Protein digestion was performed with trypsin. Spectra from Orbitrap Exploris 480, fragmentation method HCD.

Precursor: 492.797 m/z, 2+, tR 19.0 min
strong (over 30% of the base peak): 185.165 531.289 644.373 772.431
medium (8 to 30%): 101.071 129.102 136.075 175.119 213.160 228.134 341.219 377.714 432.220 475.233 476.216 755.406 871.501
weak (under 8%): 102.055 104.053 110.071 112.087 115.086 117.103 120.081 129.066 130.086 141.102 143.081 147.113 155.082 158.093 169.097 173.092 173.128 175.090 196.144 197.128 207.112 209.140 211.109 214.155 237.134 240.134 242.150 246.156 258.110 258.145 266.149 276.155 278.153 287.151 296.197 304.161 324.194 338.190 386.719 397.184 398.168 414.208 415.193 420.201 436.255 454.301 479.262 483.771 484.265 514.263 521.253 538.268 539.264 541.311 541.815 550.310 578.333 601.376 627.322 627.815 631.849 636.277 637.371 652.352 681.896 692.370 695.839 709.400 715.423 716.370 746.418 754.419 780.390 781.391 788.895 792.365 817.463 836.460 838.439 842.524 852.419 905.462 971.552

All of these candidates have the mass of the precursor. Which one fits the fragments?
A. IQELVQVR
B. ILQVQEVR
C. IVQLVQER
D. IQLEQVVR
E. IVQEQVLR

C

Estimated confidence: confident, 99%
Peak assignments:
101.071 → imm. Q
102.055 → imm. E
112.087 → imm. R-NH3
158.093 → y1-NH3
175.119 → y1
185.165 → a2
213.160 → b2
214.155 → internal QL-CO
228.134 → internal VQ
242.150 → internal QL
258.110 → internal QE
266.149 → y4^2+
304.161 → y2
324.194 → b3-NH3
341.219 → b3
377.714 → y6-H2O^2+
386.719 → y6^2+
414.208 → y3-H2O
415.193 → y3-NH3
432.220 → y3
436.255 → y7^2+
454.301 → b4
514.263 → y4-NH3
531.289 → y4
644.373 → y5
754.419 → y6-H2O
755.406 → y6-NH3
772.431 → y6
871.501 → y7
Probable co-eluting peptide: TVHVHLGVDTGMGR (3+, m/z 493.59): y4 420.201, y5 521.253, y6 636.277, y8 792.365